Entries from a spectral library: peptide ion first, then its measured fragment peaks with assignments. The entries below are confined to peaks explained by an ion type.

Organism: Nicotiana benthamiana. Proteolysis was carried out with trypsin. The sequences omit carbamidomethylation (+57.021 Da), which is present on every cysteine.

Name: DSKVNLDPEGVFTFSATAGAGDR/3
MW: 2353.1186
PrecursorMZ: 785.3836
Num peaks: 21
290.1410 32 y2
475.2230 33 y5
546.2670 20 y6
577.7910 25 b11^2
639.3550 12 b6-18
647.3130 92 y7
651.3270 34 b12^2
657.3590 22 b6
692.8370 20 b13-18^2
718.3430 18 y8
766.8820 27 b14-17^2
772.3900 32 b7
805.3780 100 y9
845.4210 13 b16-18^2
931.9470 18 b18-17^2
952.4430 30 y10
968.9700 13 b19^2
1055.5050 26 b10
1154.5780 19 b11
1636.7880 20 b15
2354.1399 41 p
Match probability: 99%

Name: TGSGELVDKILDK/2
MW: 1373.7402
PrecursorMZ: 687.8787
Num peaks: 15
262.1410 26 y2
432.1720 29 b5
527.2440 24 b6-18
599.8310 22 y11-18^2
608.8460 100 y11^2
637.3460 21 y12^2
678.8710 45 p-18^2
731.4310 41 y6
759.3570 33 b8
830.5010 100 y7
943.5800 16 y8
1054.6130 18 y9-18
1072.6140 27 y9
1216.6851 28 y11
1228.6600 13 b12
Match probability: 99%